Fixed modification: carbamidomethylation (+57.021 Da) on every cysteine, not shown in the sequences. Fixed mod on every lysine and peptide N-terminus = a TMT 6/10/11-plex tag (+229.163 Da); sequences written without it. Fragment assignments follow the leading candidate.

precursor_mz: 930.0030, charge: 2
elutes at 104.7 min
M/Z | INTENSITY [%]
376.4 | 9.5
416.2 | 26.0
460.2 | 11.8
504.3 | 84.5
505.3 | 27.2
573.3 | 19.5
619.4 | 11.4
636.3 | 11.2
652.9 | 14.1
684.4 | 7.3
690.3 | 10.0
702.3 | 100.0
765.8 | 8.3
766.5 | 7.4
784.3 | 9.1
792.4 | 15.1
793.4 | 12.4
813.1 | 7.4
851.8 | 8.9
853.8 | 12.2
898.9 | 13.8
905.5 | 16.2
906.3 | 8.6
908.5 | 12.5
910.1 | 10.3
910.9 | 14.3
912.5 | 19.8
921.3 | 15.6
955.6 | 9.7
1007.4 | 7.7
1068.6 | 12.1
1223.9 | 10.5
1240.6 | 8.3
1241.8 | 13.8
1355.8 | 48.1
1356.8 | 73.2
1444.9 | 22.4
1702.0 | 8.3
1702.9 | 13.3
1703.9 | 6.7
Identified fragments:
  376.4 y1
  416.2 b2
  504.3 y3
  505.3 y3+i
  619.4 y4
  636.3 b4
  690.3 y5
  792.4 b6
  905.5 b7
  921.3 precursor-18^2
  1223.9 y10
  1240.6 b10
  1355.8 b11
Candidate: ADGYGVLTYAN[+0.9840]GAK [99%]
PTMs: deamidation on N11 | Formula: C78[13C]8H133N17[15N]2O26 | Theoretical neutral mass: 1857.9878 Da | Matched intensity: 39% | Bond coverage: 8 of 13 | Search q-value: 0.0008 | Taxon: Paratrimastix pyriformis | Neutral mass: 1857.991 Da

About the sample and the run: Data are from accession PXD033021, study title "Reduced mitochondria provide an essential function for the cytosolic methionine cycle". Taxon: Paratrimastix pyriformis. Conditions of this sample: material: cells; tmt channels: differential centrifugation subcellular fractions (LOPIT). The proteins were cleaved with trypsin. Fragmentation: CID; instrument: Orbitrap Fusion. Fragment masses are of low resolution, good to about 0.5 m/z.